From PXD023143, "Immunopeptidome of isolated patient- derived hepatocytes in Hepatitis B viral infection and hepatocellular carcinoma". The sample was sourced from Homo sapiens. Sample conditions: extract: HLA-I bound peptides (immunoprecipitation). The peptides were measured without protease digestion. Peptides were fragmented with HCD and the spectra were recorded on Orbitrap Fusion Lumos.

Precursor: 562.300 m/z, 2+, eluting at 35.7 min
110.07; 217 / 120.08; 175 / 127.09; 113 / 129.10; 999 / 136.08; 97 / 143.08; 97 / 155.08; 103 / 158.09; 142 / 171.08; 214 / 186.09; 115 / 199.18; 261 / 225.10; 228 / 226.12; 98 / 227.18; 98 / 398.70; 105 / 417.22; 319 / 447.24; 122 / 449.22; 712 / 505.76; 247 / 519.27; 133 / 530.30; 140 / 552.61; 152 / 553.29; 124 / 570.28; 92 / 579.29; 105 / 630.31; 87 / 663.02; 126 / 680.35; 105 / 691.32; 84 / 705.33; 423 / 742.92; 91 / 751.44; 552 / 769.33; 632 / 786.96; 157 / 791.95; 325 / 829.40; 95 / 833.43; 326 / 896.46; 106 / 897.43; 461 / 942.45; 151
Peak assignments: 769.33 -> y(6), 897.43 -> y(7), 449.22 -> y(7)²⁺, 505.76 -> y(8)²⁺, 227.18 -> b(2), 158.09 -> y(1)-NH3, 705.33 -> y(6)-CH4SO, 833.43 -> y(7)-CH4SO, 417.22 -> y(7)-CH4SO²⁺, 199.18 -> a(2), 530.30 -> precursor-CH4SO²⁺, 447.24 -> internal KGFN, 120.08 -> imm(F)
Hits:
1) ILKGFNEM(ox)R (high, 90%)
Modifications: oxidation on M8 | Calculated mass: 1122.5856 Da | Backbone bonds with an ion: 3 of 8 | Taxon: Homo sapiens | Measured neutral mass: 1122.585 Da | Residues whose order the peaks leave open: G4-R9